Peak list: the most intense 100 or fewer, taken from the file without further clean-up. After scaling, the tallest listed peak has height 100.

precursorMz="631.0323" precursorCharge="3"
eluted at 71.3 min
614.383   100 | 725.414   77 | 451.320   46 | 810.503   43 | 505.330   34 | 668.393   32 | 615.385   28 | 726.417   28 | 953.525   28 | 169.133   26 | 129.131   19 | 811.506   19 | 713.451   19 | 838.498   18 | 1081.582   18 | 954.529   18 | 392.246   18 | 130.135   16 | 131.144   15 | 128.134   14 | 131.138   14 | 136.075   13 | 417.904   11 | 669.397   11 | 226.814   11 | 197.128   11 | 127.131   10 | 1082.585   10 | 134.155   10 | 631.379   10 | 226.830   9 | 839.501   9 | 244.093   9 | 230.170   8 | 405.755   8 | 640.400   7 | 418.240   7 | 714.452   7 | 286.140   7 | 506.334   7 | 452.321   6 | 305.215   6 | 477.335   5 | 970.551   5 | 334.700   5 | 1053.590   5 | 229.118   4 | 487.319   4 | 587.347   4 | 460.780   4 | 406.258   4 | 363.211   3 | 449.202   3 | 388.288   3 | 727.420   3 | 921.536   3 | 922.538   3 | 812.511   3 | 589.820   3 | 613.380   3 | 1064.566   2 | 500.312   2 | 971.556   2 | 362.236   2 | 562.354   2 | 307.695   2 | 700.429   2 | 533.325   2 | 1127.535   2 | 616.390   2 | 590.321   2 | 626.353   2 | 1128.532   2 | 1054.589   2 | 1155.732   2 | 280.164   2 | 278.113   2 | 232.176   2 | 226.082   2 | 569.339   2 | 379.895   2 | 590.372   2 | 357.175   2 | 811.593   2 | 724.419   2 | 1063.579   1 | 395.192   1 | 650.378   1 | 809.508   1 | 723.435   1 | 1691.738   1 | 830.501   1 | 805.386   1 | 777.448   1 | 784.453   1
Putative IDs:
1. [+304.2071]-SLYGLDQPVYK[+304.2071] | 0.99
Theoretical neutral mass: 1890.0748 Da | Mass error: +0.1 ppm | Share of listed intensity explained: 86% | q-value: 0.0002 | Source protein: Dipeptide transport system permease protein DppB (appB, Q6ML30) | Residues: 55-65 | Organism: Bdellovibrio bacteriovorus | Observed mass: 1890.075 Da
Fragment annotation: tag reporter at 127.131, tag reporter at 128.134, tag reporter at 129.131, tag reporter at 130.135, tag reporter at 131.138, tag reporter at 131.144, tag reporter at 134.155, Imm-Y at 136.075, internal PV-CO at 169.133, internal PV at 197.128, internal LD at 229.118, internal DQ at 244.093, internal GLD at 286.140, tag ion at 305.215, y2++ at 307.695, internal LDQ at 357.175, b1 at 392.246, y4++ at 405.755, y4++ 13C at 406.258, internal YGLD at 449.202, y1 at 451.320, y1 13C at 452.321, a2 at 477.335, b2-H2O at 487.319, b2 at 505.330, b2 13C at 506.334, y2 at 614.383, y2 13C at 615.385, y2 13C2 at 616.390, a3 at 640.400, b3-H2O at 650.378, b3 at 668.393, b3 13C at 669.397, y3 at 713.451, y3 13C at 714.452, b4 at 725.414, b4 13C at 726.417, b4 13C2 at 727.420, y4 at 810.503, y4 13C at 811.506, y4 13C2 at 812.511, b5 at 838.498, b5 13C at 839.501, y5-NH3 at 921.536, y5-NH3 13C at 922.538, b6 at 953.525, b6 13C at 954.529, y6 at 1053.590, y6 13C at 1054.589, b7-H2O at 1063.579, b7-NH3 at 1064.566, b7 at 1081.582, b7 13C at 1082.585

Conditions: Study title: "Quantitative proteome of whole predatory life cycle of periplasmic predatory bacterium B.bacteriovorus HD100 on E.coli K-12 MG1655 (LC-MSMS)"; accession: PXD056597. Sample organism: Bdellovibrio bacteriovorus HD100. Experimental condition: strain: HD100 and K-12 MG1655; material: cell pellet; genotype: wild type; medium: Ca/HEPES buffer. The enzyme used for digestion was trypsin. Instrument = Orbitrap Fusion Lumos.